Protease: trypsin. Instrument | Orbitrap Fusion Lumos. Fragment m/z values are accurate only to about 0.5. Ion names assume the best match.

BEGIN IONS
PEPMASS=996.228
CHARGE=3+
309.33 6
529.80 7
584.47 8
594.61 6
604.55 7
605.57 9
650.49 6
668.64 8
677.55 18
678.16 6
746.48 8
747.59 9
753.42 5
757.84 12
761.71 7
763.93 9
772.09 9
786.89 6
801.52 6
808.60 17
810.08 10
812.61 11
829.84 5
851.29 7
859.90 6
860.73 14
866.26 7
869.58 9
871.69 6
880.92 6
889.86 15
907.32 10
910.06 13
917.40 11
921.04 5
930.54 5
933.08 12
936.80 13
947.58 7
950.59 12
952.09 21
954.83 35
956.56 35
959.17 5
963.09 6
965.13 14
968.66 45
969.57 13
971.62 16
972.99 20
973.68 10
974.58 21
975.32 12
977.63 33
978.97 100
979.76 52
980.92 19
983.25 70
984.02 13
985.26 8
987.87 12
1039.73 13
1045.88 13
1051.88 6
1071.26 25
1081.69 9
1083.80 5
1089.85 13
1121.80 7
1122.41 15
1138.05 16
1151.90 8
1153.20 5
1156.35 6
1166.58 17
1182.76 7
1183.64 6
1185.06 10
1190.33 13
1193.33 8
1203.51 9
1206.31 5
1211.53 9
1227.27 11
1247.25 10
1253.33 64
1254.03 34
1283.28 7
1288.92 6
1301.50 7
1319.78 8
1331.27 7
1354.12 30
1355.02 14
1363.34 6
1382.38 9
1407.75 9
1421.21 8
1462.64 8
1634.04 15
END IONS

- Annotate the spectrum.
  604.55 = y(5)+; 746.48 = y(7)+; 859.90 = y(8)+; 972.99 = y(9)+; 1354.12 = y(13)+; 763.93 = y(15)++; 983.25 = y(19)++; 1039.73 = y(20)++; 907.32 = y(26)+++; 977.63 = y(28)+++; 584.47 = b(6)+; 1634.04 = b(16)+; 866.26 = b(17)++; 1421.21 = b(28)++; 954.83 = y(9)-H2O+; 1083.80 = y(10)-NH3+; 1355.02 = y(13)+ 13C

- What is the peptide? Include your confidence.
  1. GPNTITPDILKPDVTAPGVQILAAWTGLK	0.90